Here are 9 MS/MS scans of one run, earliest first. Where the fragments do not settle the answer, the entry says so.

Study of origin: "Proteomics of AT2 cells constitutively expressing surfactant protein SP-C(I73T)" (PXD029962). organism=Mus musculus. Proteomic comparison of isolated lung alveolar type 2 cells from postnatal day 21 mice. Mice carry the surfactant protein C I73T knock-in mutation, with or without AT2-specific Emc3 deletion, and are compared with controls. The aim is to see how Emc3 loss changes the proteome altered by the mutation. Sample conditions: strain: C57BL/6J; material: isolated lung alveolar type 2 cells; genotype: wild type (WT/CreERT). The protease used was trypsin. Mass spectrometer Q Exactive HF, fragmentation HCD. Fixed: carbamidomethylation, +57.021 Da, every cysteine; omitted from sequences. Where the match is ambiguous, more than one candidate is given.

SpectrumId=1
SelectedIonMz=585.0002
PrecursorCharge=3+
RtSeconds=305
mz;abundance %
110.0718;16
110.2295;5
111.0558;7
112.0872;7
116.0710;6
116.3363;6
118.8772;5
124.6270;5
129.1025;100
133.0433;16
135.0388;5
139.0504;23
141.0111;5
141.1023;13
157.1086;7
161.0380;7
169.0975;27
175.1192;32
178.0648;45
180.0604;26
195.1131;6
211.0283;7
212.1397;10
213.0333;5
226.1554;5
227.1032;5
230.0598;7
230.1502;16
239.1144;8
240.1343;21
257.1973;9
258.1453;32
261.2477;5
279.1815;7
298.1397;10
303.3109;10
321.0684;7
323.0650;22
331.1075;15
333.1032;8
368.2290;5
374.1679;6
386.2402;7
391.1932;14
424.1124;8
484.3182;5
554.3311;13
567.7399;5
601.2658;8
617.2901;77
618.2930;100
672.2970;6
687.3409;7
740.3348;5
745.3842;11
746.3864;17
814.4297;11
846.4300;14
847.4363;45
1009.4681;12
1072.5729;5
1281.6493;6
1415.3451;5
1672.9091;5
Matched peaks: no assignments
Likeliest peptide: no reliable match

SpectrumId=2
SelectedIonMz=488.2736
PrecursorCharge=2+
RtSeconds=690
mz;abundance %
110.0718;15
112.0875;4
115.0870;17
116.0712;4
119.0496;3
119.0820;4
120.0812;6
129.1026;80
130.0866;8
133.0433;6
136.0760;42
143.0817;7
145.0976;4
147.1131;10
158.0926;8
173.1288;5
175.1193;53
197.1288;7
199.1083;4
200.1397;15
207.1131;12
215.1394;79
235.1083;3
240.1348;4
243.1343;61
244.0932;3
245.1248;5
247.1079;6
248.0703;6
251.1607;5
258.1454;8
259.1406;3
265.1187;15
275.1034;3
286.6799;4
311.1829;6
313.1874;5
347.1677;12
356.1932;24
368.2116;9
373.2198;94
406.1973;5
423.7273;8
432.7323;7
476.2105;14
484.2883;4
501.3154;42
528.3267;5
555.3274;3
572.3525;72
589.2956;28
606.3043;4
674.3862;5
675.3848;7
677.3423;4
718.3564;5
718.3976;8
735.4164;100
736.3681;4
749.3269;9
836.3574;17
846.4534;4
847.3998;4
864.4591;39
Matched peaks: no assignments
Likeliest peptide: unknown

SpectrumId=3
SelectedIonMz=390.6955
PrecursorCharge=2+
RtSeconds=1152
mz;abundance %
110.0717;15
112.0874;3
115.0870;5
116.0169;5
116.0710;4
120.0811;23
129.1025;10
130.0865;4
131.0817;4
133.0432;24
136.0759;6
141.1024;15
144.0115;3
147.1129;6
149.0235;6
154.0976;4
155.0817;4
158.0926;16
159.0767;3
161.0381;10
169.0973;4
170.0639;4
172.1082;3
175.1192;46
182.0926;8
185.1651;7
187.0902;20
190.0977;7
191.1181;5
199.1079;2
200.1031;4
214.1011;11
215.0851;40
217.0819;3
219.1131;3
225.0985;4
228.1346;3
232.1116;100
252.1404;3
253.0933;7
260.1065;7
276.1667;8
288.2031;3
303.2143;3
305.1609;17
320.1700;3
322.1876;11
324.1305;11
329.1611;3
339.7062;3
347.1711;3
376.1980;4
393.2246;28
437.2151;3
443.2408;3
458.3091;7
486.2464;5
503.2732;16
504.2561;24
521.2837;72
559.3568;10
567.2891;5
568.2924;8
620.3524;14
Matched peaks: 175.12 is y1 +R, 322.19 is y2 +F, 393.22 is y3 +A, 521.28 is y4 +Q, 260.11 is b3 +MAG, 158.09 is y1-NH3, 305.16 is y2-NH3, 376.20 is y3-NH3, 503.27 is y4-H2O, 504.26 is y4-NH3, 232.11 is a3, 172.11 is int. QA-CO, 191.12 is int. AF-CO, 200.10 is int. QA, 219.11 is int. AF, 347.17 is int. QAF, 112.09 is immonium R-NH3, 120.08 is immonium F
Likeliest peptide: MAGQAFR - weak, 40%; or another sequence or form - weak, 60%

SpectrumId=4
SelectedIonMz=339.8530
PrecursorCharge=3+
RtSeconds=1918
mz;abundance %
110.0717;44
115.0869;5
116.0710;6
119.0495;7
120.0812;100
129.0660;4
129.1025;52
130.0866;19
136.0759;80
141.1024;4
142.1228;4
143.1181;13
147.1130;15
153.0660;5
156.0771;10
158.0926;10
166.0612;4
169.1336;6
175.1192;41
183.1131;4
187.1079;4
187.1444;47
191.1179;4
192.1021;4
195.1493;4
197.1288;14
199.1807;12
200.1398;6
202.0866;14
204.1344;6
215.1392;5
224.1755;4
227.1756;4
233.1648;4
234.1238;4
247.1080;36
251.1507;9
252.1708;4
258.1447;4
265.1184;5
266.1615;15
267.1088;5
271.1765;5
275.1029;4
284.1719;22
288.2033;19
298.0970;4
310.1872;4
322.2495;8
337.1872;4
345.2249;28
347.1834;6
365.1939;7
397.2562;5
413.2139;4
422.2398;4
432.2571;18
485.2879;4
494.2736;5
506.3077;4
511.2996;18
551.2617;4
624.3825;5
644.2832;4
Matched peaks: no assignments
Likeliest peptide: unknown

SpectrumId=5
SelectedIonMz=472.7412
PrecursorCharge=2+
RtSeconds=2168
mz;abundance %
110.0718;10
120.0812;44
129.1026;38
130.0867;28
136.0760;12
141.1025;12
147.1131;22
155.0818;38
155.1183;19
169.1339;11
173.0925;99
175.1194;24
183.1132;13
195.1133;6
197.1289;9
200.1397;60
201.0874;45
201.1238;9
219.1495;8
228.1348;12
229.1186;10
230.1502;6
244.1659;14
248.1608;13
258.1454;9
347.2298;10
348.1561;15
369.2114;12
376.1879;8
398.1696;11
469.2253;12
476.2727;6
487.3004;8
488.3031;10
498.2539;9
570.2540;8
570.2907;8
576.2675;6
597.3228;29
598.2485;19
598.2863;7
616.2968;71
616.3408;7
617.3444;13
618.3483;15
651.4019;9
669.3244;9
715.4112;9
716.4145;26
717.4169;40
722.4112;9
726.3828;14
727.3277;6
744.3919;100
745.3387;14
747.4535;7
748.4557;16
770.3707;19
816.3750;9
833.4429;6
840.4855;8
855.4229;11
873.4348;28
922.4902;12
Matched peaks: 175.12 is y1 +R, 487.30 is y4 +AQL, 616.34 is y5 +E, 201.09 is b2 +AE, 770.37 is b7, 173.09 is a2
Likeliest peptide: AEQEAQLR - moderate, 65%; or another sequence or form - very weak, 35%

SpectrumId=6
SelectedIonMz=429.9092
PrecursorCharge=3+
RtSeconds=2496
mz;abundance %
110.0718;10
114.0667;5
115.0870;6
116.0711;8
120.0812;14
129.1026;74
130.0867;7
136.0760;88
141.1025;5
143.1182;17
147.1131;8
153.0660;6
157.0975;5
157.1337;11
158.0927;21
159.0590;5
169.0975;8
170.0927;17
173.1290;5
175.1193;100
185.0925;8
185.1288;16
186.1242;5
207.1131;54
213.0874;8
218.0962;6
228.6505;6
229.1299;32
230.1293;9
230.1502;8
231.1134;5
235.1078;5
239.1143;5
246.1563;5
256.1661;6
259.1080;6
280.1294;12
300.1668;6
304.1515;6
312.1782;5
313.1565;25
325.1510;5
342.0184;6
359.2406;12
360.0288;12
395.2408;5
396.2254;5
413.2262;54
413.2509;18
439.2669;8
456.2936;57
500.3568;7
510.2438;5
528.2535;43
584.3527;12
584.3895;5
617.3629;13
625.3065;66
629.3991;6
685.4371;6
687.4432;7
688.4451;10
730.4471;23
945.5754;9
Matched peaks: no assignments
Likeliest peptide: not identified

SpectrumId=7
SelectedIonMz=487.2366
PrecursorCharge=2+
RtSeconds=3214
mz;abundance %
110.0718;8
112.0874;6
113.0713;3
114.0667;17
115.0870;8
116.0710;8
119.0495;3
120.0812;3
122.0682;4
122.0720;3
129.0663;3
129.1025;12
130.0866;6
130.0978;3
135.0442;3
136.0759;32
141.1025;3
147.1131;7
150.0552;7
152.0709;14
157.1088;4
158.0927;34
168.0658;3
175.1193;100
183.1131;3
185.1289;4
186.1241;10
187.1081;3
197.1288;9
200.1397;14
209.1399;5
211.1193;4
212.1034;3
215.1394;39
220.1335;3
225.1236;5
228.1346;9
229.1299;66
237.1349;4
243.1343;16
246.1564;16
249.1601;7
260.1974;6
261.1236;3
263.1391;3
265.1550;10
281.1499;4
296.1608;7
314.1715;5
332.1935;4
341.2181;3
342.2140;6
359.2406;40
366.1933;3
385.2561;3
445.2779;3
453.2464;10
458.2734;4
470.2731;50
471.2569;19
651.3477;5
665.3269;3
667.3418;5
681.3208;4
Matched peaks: no assignments
Likeliest peptide: none found

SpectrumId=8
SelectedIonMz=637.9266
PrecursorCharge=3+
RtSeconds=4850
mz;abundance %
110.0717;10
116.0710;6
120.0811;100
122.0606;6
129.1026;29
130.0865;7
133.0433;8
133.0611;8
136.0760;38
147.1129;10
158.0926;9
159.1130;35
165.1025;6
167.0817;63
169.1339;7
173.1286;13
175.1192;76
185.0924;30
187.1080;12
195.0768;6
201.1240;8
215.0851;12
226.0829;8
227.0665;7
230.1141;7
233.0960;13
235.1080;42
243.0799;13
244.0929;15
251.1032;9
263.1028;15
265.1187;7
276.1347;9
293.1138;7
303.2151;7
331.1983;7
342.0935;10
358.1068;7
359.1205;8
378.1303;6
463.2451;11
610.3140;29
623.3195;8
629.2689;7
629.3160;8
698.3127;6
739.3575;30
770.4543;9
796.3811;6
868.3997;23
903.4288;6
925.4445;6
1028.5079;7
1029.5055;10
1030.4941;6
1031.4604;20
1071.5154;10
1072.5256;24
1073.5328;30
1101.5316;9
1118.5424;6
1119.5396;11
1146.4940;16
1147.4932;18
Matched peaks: 175.12 is y1 +R, 303.22 is y2 +K, 463.25 is y3 +C, 610.31 is y4 +F, 739.36 is y5 +E, 868.40 is y6 +E, 1031.46 is y7 +Y, 1146.49 is y8 +D, 158.09 is y1-NH3, 629.27 is y9-NH3(2+), 243.08 is b2-H2O, 358.11 is b3-H2O, 233.10 is a2, 359.12 is int. DQD, 378.13 is int. DFD, 120.08 is immonium F, 133.04 is immonium C(cam), 136.08 is immonium Y, 1147.49 is y8+i
Likeliest peptide: EMDFDQDYEEFCKR - very strong, 99%
Molecular formula: C81H114N20O30S2 | Bond coverage: 8 of 13 | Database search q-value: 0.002

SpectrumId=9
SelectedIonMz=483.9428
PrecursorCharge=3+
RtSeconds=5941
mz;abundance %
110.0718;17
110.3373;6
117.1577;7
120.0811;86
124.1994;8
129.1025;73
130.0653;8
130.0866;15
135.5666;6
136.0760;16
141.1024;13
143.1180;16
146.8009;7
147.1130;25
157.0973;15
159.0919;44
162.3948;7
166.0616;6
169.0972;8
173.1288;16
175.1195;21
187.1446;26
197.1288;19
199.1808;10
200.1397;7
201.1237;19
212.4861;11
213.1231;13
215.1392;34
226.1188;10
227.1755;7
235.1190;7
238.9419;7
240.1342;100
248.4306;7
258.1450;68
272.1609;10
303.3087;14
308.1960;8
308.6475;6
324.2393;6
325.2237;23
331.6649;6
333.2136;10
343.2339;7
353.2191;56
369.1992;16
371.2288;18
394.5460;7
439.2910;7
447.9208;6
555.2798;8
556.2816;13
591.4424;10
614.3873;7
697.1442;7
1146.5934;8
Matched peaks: no assignments
Likeliest peptide: unidentified